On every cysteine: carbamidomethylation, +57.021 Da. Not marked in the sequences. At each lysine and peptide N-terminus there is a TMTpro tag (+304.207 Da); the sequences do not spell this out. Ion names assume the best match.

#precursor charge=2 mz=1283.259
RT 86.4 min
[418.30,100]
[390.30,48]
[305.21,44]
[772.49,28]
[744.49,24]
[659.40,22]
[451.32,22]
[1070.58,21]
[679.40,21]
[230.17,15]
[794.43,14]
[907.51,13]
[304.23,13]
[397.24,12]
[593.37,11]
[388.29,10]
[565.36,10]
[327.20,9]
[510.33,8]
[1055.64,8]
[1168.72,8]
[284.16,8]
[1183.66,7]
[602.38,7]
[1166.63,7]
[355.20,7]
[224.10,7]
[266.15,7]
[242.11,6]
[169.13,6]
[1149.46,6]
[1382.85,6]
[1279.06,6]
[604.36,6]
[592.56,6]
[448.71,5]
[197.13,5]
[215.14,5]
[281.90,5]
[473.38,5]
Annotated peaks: 451.32 is y(1) +K, 565.36 is y(2) +N, 679.40 is y(3) +N, 794.43 is y(4) +D, 907.51 is y(5) +L, 1070.58 is y(6) +Y, 1183.66 is y(7) +L, 418.30 is b(1) +L, 602.38 is b(3) +PS, 659.40 is b(4) +G, 772.49 is b(5) +L, 1055.64 is b(8) +PVS, 1168.72 is b(9) +L, 1382.85 is b(11) +LT, 1166.63 is y(7)-NH3, 390.30 is a(1), 744.49 is a(5), 169.13 is PV-CO internal, 197.13 is PV internal, 215.14 is LT internal, 224.10 is PSG-H2O internal, 242.11 is PSG internal, 266.15 is PVS-H2O internal, 284.16 is PVS internal, 355.20 is PSGL internal, 397.24 is LPVS internal, 510.33 is PVSLL internal, 305.21 is whole tag
Putative peptide: LPSGLPVSLLTLYLDNNK
Reliability: high, 99%
Close rivals: none
Molecular formula: C106[13C]14H199N23[15N]4O33 | Monoisotopic mass: 2564.5075 Da | Share of listed intensity explained: 83% | Bonds covered: 13 of 17 | Protein: Lumican (LUM, P51884) | Residues: 199-216 | Species: Homo sapiens | Residues the ladder does not order: P2-S3, P6-S8, L10-T11

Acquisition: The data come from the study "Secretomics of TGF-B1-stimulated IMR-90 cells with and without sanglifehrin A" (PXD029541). organism=Homo sapiens. The sample: strain: IMR-90; material: lung fibroblast culture supernatant (secretome); method: TMT multiplexed, Orbitrap Fusion Lumos; extract: tryptic peptides. The peptides result from digestion with trypsin.